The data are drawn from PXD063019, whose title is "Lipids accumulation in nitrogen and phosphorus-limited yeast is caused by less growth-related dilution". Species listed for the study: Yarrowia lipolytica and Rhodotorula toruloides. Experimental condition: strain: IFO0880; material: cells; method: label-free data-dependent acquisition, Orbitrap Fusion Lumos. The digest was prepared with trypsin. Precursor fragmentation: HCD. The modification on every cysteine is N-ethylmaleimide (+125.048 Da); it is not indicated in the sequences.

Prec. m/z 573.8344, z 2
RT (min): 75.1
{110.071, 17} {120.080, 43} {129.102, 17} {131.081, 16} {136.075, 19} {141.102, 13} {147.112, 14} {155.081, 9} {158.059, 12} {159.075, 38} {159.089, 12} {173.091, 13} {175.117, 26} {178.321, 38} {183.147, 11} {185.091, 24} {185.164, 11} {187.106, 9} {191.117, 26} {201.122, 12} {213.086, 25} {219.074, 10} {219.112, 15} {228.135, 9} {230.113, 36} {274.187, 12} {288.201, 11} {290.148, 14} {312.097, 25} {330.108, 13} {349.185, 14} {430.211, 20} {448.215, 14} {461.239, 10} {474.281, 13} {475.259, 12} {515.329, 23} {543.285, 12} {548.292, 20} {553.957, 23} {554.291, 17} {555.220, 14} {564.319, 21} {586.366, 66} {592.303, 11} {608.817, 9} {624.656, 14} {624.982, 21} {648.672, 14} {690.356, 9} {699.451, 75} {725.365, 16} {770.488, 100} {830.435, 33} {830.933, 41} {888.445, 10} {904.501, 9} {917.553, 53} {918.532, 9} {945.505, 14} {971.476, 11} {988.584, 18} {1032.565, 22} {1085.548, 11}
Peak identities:
mz,ion
770.488,y7
699.451,y6
586.366,y5
917.553,y8
120.080,F immonium
159.075,b2
230.113,b3
175.117,y1
191.117,AF-CO internal
515.329,y4
430.211,b5-H2O
988.584,y9
131.081,a2
219.112,AF internal
448.215,b5
290.148,AAF internal
543.285,b6-H2O
274.187,y2
Shortlist: {"SAAFALAQLVR": 0.99}
Bonds covered: 8 of 10 | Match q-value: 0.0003 | Precursor neutral mass: 1145.654 Da